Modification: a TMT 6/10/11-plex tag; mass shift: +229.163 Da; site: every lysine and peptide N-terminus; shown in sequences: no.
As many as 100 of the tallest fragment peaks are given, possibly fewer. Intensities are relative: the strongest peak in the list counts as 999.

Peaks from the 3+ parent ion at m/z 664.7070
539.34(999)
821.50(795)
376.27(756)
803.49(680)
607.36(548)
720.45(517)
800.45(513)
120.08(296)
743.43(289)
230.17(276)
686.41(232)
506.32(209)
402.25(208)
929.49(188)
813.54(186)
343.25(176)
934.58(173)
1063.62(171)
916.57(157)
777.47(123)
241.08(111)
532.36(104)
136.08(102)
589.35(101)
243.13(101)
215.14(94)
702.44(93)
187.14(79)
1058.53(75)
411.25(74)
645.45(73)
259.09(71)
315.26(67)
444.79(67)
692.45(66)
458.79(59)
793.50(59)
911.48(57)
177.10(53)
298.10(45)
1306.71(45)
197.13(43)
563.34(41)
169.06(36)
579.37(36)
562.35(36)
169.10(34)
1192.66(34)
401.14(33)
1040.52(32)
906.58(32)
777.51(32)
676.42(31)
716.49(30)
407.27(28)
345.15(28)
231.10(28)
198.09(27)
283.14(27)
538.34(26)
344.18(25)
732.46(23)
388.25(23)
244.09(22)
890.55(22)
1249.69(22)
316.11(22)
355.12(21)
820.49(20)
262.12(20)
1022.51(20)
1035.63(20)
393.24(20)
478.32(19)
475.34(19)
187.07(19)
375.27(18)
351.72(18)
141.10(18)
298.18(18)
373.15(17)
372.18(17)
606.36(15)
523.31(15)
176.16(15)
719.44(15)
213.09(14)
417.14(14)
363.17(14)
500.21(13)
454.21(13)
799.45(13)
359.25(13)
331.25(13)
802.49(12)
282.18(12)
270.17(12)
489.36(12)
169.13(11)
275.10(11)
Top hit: IYTLTLEEGGFYK 99%
Molecular formula: C89[13C]8H148N16[15N]2O26
Calculated monoisotopic mass: 1991.1021 Da
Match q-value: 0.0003
Protein match: Cytochrome b5-related protein (Cyt-b5-r, P19967)
Protein's organism: Drosophila melanogaster
Peaks accounted for:
  376.27 y1 +K
  539.34 y2 +Y
  270.17 y2^2+
  686.41 y3 +F
  743.43 y4 +G
  800.45 y5 +G
  929.49 y6 +E
  1058.53 y7 +E
  343.25 b1 +I
  506.32 b2 +Y
  607.36 b3 +T
  720.45 b4 +L
  821.50 b5 +T
  934.58 b6 +L
  1063.62 b7 +E
  1192.66 b8 +E
  1249.69 b9 +G
  1306.71 b10 +G
  359.25 y1-NH3
  911.48 y6-H2O
  1040.52 y7-H2O
  589.35 b3-H2O
  702.44 b4-H2O
  803.49 b5-H2O
  916.57 b6-H2O
  315.26 a1
  478.32 a2
  579.37 a3
  692.45 a4
  793.50 a5
  906.58 a6
  1035.63 a7
  169.06 internal EG-H2O
  187.07 internal EG
  187.14 internal TL-CO
  197.13 internal TL-H2O
  215.14 internal TL
  231.10 internal EE-CO
  241.08 internal EE-H2O
  243.13 internal LE
  244.09 internal EGG
  259.09 internal EE
  262.12 internal GGF
  298.10 internal EEG-H2O
  316.11 internal EEG
  344.18 internal TLE
  372.18 internal LEE
  120.08 imm. F
  136.08 imm. Y
  230.17 intact tag

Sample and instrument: The sample under study is from Drosophila melanogaster. Protein digestion was performed with trypsin. Measured on Orbitrap Fusion (HCD).